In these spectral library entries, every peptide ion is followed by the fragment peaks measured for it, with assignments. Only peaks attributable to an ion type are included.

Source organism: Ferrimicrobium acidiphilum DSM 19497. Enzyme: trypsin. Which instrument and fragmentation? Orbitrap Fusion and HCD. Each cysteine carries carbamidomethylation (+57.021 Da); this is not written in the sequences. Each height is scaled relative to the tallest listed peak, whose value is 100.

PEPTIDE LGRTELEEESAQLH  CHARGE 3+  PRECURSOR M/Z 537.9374
799.434	100 (b7),
555.291	100 (y5),
670.390	92 (b6),
557.306	75 (b5),
684.334	67 (y6),
813.377	57 (y7),
928.478	52 (b8),
156.077	48 (y1),
468.256	37 (y4),
269.162	35 (y2),
400.219	31 (b7 2+),
666.321	23 (y6-H2O),
795.365	21 (y7-H2O),
464.743	21 (b8 2+),
397.221	19 (y3),
259.092	16 (internal EE),
1057.520	15 (b9),
529.261	14 (b9 2+),
241.081	14 (internal EE-H2O),
335.697	9 (b6 2+),
287.135	9 (internal SAQ),
279.156	9 (b5 2+),
642.400	8 (a6),
924.399	8 (y8-H2O)
Est. probability: 99%